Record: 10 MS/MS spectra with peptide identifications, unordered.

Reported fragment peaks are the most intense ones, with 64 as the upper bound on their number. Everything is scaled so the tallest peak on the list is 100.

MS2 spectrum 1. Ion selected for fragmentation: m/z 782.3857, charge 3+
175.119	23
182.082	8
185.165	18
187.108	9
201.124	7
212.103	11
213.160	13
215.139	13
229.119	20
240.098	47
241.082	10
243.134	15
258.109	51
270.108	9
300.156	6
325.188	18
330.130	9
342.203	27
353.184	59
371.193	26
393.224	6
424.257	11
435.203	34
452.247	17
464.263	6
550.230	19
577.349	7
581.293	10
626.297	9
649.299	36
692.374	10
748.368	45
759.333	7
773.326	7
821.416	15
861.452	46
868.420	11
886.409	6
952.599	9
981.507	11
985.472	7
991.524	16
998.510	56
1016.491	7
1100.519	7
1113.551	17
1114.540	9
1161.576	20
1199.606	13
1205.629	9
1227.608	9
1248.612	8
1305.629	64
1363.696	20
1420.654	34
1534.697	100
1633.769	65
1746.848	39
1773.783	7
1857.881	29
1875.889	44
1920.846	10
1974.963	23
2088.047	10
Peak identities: 175.12: y1 | 185.17: internal-LV-28 | 201.12: internal-VE-28 | 213.16: internal-LV | 215.14: internal-EL-28 | 229.12: internal-VE | 240.10: b2-18 | 241.08: b2-17 | 243.13: internal-EL | 258.11: b2 | 342.20: internal-LVE | 353.18: b3-18 | 371.19: b3 | 435.20: y3 | 452.25: b4-18 | 550.23: y4 | 581.29: y9^2+ | 649.30: y5 | 748.37: y6 | 759.33: y13-17^2+ | 861.45: y7 | 998.51: y8 | 1161.58: y9 | 1248.61: y10 | 1305.63: y11 | 1420.65: y12 | 1534.70: y13 | 1633.77: y14 | 1746.85: y15 | 1857.88: y16-18 | 1875.89: y16 | 1974.96: y17 | 2088.05: y18
Candidates:
- EQLVELVNDGSYHLVVDMER, confident
Elemental formula: C101H161N27O35S; Theoretical neutral mass: 2344.1369 Da; Explained intensity: 77%; Cleavages seen: 17 of 19; Residues the ladder does not order: E1-Q2, M18-E19

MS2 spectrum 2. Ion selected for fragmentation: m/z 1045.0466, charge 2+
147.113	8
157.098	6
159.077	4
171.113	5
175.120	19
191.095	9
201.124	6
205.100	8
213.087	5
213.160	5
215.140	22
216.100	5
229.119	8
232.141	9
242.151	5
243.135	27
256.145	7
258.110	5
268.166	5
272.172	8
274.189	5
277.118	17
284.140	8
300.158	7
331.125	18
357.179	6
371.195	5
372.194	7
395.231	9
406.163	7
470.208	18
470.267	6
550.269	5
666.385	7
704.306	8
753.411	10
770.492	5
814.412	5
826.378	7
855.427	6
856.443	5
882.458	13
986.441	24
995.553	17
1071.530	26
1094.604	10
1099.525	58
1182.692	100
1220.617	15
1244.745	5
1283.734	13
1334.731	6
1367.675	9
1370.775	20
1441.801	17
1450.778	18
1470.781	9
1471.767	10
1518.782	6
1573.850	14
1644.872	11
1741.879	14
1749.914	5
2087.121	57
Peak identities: 175.12: y1 | 215.14: a2 | 232.14: y2 | 243.14: b2 | 357.18: internal-ASTP | 372.19: b3-18 | 406.16: internal-FEE | 986.44: b9-18 | 1182.69: y11 | 1283.73: y12 | 1370.78: y13 | 1441.80: y14
Candidates:
- ELFEEASTPGQLTELIVGR, fairly confident
Elemental formula: C92H149N23O32; Theoretical neutral mass: 2088.0739 Da; Explained intensity: 33%; Cleavages seen: 7 of 18; Residues the ladder does not order: E1-L2, F3-E5, P9-V17

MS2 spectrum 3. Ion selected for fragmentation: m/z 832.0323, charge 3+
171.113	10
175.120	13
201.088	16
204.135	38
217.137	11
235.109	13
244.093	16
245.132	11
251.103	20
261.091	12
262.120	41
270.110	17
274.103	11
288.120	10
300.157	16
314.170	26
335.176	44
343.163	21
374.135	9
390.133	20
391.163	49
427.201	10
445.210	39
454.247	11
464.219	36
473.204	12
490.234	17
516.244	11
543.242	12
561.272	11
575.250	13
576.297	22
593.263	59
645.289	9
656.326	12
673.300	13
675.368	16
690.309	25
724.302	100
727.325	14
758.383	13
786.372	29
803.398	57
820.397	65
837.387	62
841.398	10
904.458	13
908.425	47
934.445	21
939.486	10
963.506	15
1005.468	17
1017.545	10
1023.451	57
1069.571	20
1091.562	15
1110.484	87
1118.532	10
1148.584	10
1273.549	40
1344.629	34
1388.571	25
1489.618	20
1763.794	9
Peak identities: 171.11: internal-VA | 201.09: internal-AE | 204.14: y2 | 217.14: internal-LM-28 | 244.09: internal-NE | 245.13: internal-LM | 251.10: internal-YS | 261.09: internal-ME | 262.12: b2 | 270.11: internal-ATD-18 | 274.10: internal-SDA | 288.12: internal-ATD | 300.16: internal-EVA | 314.17: internal-AEL | 335.18: y3 | 343.16: internal-NEV | 374.14: b3-17 | 390.13: internal-MEE | 391.16: b3 | 445.21: internal-AELM | 464.22: y4 | 473.20: b4-17 | 490.23: b4 | 561.27: b5 | 575.25: y5-18 | 593.26: y5 | 690.31: b6 | 724.30: y6 | 786.37: b7-17 | 803.40: b7 | 837.39: y7 | 908.43: y8 | 934.45: b8 | 1005.47: b9 | 1023.45: y9 | 1110.48: y10 | 1273.55: y11 | 1388.57: y12 | 1489.62: y13
Candidates:
- FNEVAELMATDYSDALMEEMGK, confident
Elemental formula: C106H164N24O39S3; Theoretical neutral mass: 2493.0750 Da; Explained intensity: 75%; Cleavages seen: 19 of 21; Residues the ladder does not order: F1-N2, G21-K22

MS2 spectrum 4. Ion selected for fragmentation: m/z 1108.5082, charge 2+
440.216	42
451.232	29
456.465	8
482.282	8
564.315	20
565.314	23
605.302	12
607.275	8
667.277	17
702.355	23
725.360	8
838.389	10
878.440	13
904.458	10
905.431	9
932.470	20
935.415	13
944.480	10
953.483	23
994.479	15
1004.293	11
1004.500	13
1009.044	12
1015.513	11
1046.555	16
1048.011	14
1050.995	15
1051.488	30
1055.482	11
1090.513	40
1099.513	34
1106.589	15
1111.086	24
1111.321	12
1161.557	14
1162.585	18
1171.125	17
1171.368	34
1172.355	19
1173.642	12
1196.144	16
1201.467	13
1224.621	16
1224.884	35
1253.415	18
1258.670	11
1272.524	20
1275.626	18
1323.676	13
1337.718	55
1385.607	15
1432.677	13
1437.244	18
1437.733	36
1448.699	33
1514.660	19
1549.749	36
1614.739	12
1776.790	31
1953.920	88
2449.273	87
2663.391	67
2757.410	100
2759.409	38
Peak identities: 605.30: y5 | 667.28: b6 | 904.46: y8 | 1055.48: b10 | 1090.51: y10 | 1099.51: precursor-18^2+ | 1161.56: y11 | 1448.70: y14 | 1549.75: y15 | 1953.92: y19
Candidates:
- FDPSGYTSSLAGEIADFDPAR, fairly confident
Elemental formula: C98H142N24O35; Theoretical neutral mass: 2215.0069 Da; Explained intensity: 20%; Cleavages seen: 7 of 20; Residues the ladder does not order: F1-D2, P3-Y6, S8-L10, G12-E13, I14-D16, F17-R21

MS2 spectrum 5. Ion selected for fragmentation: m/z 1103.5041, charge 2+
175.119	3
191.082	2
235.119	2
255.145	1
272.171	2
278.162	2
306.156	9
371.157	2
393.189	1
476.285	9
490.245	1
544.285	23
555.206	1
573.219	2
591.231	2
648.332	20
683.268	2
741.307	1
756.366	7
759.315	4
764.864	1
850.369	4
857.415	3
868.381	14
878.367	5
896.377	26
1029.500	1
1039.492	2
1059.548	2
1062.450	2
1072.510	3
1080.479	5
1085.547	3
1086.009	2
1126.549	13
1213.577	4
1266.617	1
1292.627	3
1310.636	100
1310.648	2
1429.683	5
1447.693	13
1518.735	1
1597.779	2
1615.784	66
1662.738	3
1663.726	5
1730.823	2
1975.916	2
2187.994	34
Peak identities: 175.12: y1 | 235.12: internal-HP | 255.15: y2-17 | 272.17: y2 | 306.16: internal-PAH | 371.16: b4-18 | 393.19: internal-AHPS | 490.25: internal-PAHPS | 544.29: y6 | 573.22: b6-18 | 591.23: b6 | 741.31: b8-18 | 756.37: y8 | 759.32: b8 | 857.42: y9 | 868.38: a9 | 878.37: b9-18 | 896.38: b9 | 1029.50: y11 | 1062.45: b11-18 | 1080.48: b11 | 1126.55: y12 | 1213.58: y13 | 1292.63: y14-18 | 1310.64: y14 | 1429.68: y15-18 | 1447.69: y15 | 1518.74: y16 | 1597.78: y17-18 | 1615.78: y17 | 1662.74: b17 | 1730.82: y18 | 1975.92: y21
Candidates:
- ETSASDPAHPSPATTPDGGASPR, confident
Elemental formula: C90H140N28O37; Theoretical neutral mass: 2204.9934 Da; Explained intensity: 77%; Cleavages seen: 14 of 22; Residues the ladder does not order: E1-T2, S3-S5, A13-T14, P16-D17, G18-S21

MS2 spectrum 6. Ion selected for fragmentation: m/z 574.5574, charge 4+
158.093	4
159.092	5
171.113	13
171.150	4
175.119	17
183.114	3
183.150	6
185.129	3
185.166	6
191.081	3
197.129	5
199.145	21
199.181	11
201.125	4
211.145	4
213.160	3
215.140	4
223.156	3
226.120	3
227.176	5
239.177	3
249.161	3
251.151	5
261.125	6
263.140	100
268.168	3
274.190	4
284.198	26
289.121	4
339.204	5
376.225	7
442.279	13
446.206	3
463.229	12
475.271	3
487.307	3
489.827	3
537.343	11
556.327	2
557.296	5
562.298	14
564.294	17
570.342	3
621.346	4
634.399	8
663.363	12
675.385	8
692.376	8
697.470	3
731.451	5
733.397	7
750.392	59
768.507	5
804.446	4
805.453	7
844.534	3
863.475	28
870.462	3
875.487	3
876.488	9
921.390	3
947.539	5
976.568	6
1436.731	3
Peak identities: 158.09: y1-17 | 175.12: y1 | 223.16: a2 | 251.15: b2 | 446.21: y4-17 | 463.23: y4 | 562.30: y5 | 621.35: b6 | 675.39: y6 | 692.38: b7 | 805.45: b8 | 876.49: b9 | 947.54: b10 | 1436.73: b14
Candidates:
- HLIDAAALAAMKDDAILVNSSR, confident
Elemental formula: C98H167N29O32S; Theoretical neutral mass: 2294.2053 Da; Explained intensity: 18%; Cleavages seen: 11 of 21; Residues the ladder does not order: H1-L2, I3-A6, M11-D14, A15-I16, N19-S21

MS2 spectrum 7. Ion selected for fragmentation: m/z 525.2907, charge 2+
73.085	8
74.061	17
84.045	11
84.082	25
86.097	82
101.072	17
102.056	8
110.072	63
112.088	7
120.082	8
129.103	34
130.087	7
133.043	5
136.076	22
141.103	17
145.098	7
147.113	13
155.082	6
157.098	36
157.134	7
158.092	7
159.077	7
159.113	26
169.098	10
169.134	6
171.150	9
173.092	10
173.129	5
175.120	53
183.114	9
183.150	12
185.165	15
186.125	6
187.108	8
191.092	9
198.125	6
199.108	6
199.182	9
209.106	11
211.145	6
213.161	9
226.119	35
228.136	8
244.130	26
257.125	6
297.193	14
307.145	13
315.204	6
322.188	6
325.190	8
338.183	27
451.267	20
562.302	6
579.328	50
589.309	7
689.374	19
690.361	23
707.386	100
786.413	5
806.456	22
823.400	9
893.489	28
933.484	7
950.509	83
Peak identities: 84.05: imm(Q-17) | 86.10: imm(L/I) | 101.07: imm(Q) | 112.09: imm(R-17) | 129.10: a2 | 136.08: imm(Y) | 157.10: b2 | 158.09: y1-17 | 159.11: internal-SV-28 | 169.10: internal-SV-18 | 175.12: y1 | 187.11: internal-SV | 226.12: b3-18 | 228.14: internal-VQ | 244.13: b3 | 257.13: internal-QQ | 325.19: b4-18 | 338.18: y2 | 451.27: y3 | 562.30: y4-17 | 579.33: y4 | 690.36: y5-17 | 707.39: y5 | 806.46: y6 | 893.49: y7 | 933.48: y8-17 | 950.51: y8
Candidates:
- VGSVQQIYR, confident
Elemental formula: C46H76N14O14; Theoretical neutral mass: 1048.5665 Da; Explained intensity: 65%; Cleavages seen: 8 of 8; Residues the ladder does not order: none

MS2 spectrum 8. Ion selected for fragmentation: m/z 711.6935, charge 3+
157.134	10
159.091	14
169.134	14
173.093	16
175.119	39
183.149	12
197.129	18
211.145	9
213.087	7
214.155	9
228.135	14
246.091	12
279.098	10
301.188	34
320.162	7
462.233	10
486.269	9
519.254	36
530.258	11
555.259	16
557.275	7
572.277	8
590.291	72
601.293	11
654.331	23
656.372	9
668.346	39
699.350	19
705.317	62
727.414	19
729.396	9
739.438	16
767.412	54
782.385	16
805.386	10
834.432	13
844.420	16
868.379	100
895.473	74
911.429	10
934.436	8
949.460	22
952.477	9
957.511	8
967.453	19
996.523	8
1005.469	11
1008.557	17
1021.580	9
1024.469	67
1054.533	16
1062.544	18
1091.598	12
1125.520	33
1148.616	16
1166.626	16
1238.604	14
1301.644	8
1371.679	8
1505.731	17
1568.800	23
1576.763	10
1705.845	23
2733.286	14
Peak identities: 173.09: internal-TA | 175.12: y1 | 183.15: a2 | 211.15: b2 | 228.14: internal-VQ | 279.10: internal-YD | 320.16: internal-GVY | 462.23: y4 | 519.25: y5 | 555.26: internal-PPC(cam)TV | 557.28: internal-PC(cam)TVV | 572.28: y6-18 | 590.29: y6 | 654.33: internal-PPC(cam)TVV | 668.35: b6 | 705.32: y7 | 767.41: b7 | 868.38: y8 | 895.47: b8 | 967.45: y9 | 1008.56: b9 | 1024.47: y10 | 1091.60: b10-18 | 1125.52: y11 | 1148.62: b11-18 | 1166.63: b11 | 1238.60: y12
Candidates:
- LPPC(cam)TVVQLTGVYDAGTADR, confident
Elemental formula: C92H149N25O31S; Theoretical neutral mass: 2132.0572 Da; Explained intensity: 62%; Cleavages seen: 13 of 19; Residues the ladder does not order: L1-P2, P3-V6, T17-D19

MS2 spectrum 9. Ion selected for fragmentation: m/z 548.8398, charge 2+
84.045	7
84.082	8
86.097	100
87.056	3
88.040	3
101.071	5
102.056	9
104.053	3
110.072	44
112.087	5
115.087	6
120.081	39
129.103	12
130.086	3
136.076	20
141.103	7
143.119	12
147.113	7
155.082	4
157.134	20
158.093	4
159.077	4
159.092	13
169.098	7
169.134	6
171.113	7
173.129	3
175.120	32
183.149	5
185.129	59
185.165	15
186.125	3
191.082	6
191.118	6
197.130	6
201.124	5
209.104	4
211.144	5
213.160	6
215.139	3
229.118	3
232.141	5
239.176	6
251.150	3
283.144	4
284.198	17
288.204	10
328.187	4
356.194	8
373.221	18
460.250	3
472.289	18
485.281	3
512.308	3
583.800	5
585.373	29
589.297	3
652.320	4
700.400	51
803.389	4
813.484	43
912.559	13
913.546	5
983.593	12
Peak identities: 86.10: imm(L/I) | 88.04: imm(D) | 112.09: imm(R-17) | 143.12: internal-AV-28 | 157.13: a2 | 158.09: y1-17 | 169.13: internal-VP-28 | 171.11: internal-AV | 175.12: y1 | 185.13: b2 | 185.17: internal-VL-28 | 197.13: internal-VP | 201.12: internal-LD-28 | 213.16: internal-VL | 229.12: internal-LD | 284.20: b3 | 328.19: internal-VLD | 356.19: y3-17 | 373.22: y3 | 472.29: y4 | 512.31: b5 | 585.37: y5 | 700.40: y6 | 813.48: y7 | 912.56: y8 | 983.59: y9
Candidates:
- IAVLDIVPTR, confident
Elemental formula: C50H89N13O14; Theoretical neutral mass: 1095.6652 Da; Explained intensity: 63%; Cleavages seen: 8 of 9; Residues the ladder does not order: P8-T9

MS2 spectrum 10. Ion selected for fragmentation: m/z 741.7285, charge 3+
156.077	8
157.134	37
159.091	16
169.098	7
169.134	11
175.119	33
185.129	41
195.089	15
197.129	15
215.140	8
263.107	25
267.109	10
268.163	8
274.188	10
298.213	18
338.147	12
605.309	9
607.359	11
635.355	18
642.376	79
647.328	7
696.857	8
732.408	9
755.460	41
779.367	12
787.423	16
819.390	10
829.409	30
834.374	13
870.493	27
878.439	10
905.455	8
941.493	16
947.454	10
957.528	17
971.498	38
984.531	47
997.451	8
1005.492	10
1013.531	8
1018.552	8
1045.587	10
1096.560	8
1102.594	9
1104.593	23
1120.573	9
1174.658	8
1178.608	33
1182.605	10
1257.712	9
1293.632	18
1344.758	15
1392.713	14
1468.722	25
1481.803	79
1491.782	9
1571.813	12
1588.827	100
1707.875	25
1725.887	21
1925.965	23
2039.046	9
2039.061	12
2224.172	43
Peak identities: 157.13: a2 | 159.09: imm(W) | 169.13: internal-PV-28 | 175.12: y1 | 185.13: b2 | 195.09: internal-GH | 197.13: internal-PV | 267.11: internal-EH | 298.21: b3 | 338.15: internal-AEH | 605.31: internal-PVVDGH | 607.36: a6 | 635.36: b6 | 642.38: y5 | 647.33: y11^2+ | 696.86: y12^2+ | 732.41: b7 | 755.46: y6 | 870.49: y7 | 984.53: y8 | 1102.59: b11 | 1178.61: y10 | 1293.63: y11 | 1392.71: y12 | 1468.72: b14 | 1491.78: y13 | 1571.81: y14-17 | 1588.83: y14 | 1707.88: y15-18 | 1725.89: y15 | 1925.97: y17 | 2039.05: y18
Candidates:
- ALLAEHPVVDGHNDLPWALR, confident
Elemental formula: C101H155N29O28; Theoretical neutral mass: 2222.1596 Da; Explained intensity: 60%; Cleavages seen: 14 of 19; Residues the ladder does not order: A1-L2, A4-E5, P16-L19

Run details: Organism(s): Streptomyces rimosus subsp. rimosus. Digestion was done with trypsin. Which instrument? Q Exactive HF. Fragments with a clear isotope pattern were recalculated as singly charged ions.